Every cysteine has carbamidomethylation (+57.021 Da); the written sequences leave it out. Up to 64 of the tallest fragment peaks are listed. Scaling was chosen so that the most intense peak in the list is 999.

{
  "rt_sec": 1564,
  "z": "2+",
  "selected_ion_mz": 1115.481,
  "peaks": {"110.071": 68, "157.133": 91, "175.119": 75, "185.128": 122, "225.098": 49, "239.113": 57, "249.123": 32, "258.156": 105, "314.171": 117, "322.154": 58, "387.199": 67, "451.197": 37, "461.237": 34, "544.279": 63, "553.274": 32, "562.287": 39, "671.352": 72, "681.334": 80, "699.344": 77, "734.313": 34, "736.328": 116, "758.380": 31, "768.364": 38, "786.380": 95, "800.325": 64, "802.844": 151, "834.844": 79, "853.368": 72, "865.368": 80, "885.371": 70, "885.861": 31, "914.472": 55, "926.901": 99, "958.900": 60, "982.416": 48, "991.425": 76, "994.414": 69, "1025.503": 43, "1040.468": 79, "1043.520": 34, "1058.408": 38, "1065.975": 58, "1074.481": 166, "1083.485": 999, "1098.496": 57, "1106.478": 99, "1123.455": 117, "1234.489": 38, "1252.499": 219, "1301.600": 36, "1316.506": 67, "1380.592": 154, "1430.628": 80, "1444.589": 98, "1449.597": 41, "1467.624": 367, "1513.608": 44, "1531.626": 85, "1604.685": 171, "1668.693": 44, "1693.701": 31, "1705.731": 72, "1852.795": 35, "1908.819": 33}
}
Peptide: AIEFTHSKEEEEGYEEM[Oxidation]R (0.99)
Formula: C94H140N24O37S
Monoisotopic mass: 2228.9532 Da
Bond coverage: 14 of 17
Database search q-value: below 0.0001
Observed mass: 2228.947 Da
Order not shown by the fragments: A1-I2, G13-E15
Annotated peaks: 110.07: Imm-H | 157.13: a2 | 175.12: y1 | 185.13: b2 | 258.16: y2-CH4SO | 314.17: b3 | 322.15: y2 | 387.20: y3-CH4SO | 451.20: y3 | 461.24: b4 | 544.28: b5-H2O | 562.29: b5 | 671.35: a6 | 681.33: b6-H2O | 699.34: b6 | 736.33: y6-CH4SO | 758.38: a7 | 768.36: b7-H2O | 786.38: b7 | 800.33: y6 | 802.84: y13-CH4SO++ | 834.84: y13++ | 853.37: y14-CH4SO++ | 865.37: y7-CH4SO | 885.37: y14++ | 914.47: b8 | 926.90: y15-CH4SO++ | 958.90: y15++ | 994.41: y8-CH4SO | 1025.50: b9-H2O | 1043.52: b9 | 1058.41: y8 | 1083.49: precursor-CH4SO++ | 1106.48: precursor-H2O++ | 1123.46: y9-CH4SO | 1252.50: y10-CH4SO | 1301.60: b11 | 1316.51: y10 | 1380.59: y11-CH4SO | 1430.63: b12 | 1444.59: y11 | 1467.62: y12-CH4SO | 1513.61: y12-H2O | 1531.63: y12 | 1604.69: y13-CH4SO | 1668.69: y13 | 1705.73: y14-CH4SO | 1852.80: y15-CH4SO | 1908.82: b16

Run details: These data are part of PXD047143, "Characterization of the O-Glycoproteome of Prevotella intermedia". Biological source: Prevotella intermedia ATCC 25611 = DSM 20706. Sample details: strain: ATCC 25611. Digested with trypsin. Note that the instrument was Orbitrap Fusion Lumos.